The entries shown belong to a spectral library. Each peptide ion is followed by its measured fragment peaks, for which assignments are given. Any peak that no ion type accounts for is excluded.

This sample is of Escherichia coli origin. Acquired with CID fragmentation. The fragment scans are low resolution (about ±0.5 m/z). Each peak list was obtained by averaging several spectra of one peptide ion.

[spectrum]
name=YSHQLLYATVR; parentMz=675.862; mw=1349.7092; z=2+
#mz	Relative	Annotation
375.30	2.7	y3
388.30	5.1	b3
446.30	9.6	y4
498.30	2.9	b4-H2O
516.30	9.9	b4
550.90	100.0	y9^2
591.40	2.2	y5-H2O
594.60	12.5	y10^2
601.30	2.8	a5
609.30	37.3	y5
610.40	10.9	y5 13C
629.30	15.0	b5
630.30	3.7	b5 13C
722.50	46.3	y6
723.50	11.6	y6 13C
742.40	10.6	b6
743.30	5.4	b6 13C
835.50	58.0	y7
836.50	24.6	y7 13C
887.50	2.4	b7-H2O
905.40	7.0	b7
906.40	3.0	b7 13C
946.60	6.8	y8-NH3
947.60	2.2	y8-NH3 13C
963.60	47.5	y8
964.50	19.6	y8 13C
976.50	3.8	b8
977.50	1.8	b8 13C
1100.60	3.6	y9
1158.60	2.3	b10-H2O
Match confidence: very high, 99%

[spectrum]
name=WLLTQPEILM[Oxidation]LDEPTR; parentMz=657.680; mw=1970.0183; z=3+
#mz	Relative	Annotation
373.30	74.7	y3
374.10	13.2	y3 13C
439.10	26.0	y7^2
495.80	66.5	y8^2
502.20	33.3	y4
503.10	5.7	y4 13C
514.30	9.6	b4
612.30	7.3	b10-H2O^2
617.20	80.5	y5
621.20	31.7	b10^2
642.10	100.0	b5
678.20	36.4	b11^2
730.30	73.0	y6
780.00	30.8	y13^2
836.30	34.8	y14^2
877.40	23.8	y7
981.40	38.9	b8
990.50	9.4	y8
1094.40	10.8	b9
1103.70	14.7	y9
Match confidence: very high, 99%